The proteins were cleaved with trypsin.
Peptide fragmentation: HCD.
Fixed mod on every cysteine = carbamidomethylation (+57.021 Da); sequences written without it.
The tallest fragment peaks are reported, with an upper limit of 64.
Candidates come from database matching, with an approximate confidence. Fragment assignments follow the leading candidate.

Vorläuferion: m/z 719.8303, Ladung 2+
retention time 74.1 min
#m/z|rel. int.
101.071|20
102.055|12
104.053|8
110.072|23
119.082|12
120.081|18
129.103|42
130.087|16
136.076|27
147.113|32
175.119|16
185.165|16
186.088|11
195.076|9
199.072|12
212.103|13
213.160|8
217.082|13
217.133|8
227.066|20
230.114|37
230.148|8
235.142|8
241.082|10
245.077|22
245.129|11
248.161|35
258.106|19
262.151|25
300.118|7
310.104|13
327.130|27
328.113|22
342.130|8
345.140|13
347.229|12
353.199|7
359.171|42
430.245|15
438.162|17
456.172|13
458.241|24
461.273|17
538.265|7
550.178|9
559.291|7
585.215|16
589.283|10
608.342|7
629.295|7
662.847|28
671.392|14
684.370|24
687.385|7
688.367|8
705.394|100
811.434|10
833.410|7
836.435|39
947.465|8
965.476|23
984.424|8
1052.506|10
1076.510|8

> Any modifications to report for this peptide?
None.

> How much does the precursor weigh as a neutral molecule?
Result 1437.646 Da; calc: (m/z − 1.00728) × 2.

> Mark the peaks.
705.394 is y6+; 129.103 is y1-H2O+; 359.171 is PFN internal; 836.435 is y7+; 230.114 is TQ internal; 248.161 is y2+; 147.113 is y1+; 327.130 is DTQ-H2O internal; 458.241 is PFNV internal; 965.476 is y8+; 245.077 is b2+; 328.113 is b3-H2O+; 227.066 is b2-H2O+; 101.071 is Q immonium; 258.106 is QE internal; 120.081 is F immonium; 461.273 is y4+; 130.087 is y1-NH3+; 585.215 is b5-H2O+; 217.082 is a2+; 212.103 is TQ-H2O internal; 345.140 is DTQ internal; 456.172 is b4-H2O+; 347.229 is y3+; 102.055 is a1+; 245.129 is PF internal; 589.283 is y10-NH3++; 1076.510 is y9-NH3+; 104.053 is M immonium; 217.133 is PF-CO internal; 947.465 is y8-H2O+; 688.367 is y6-NH3+; 230.148 is y2-H2O+; 538.265 is y9-H2O++; 608.342 is y5+; 559.291 is PFNVT internal; 353.199 is y6++; 687.385 is y6-H2O+

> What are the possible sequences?
EDTQEMPFNVTK
Match probability: 0.99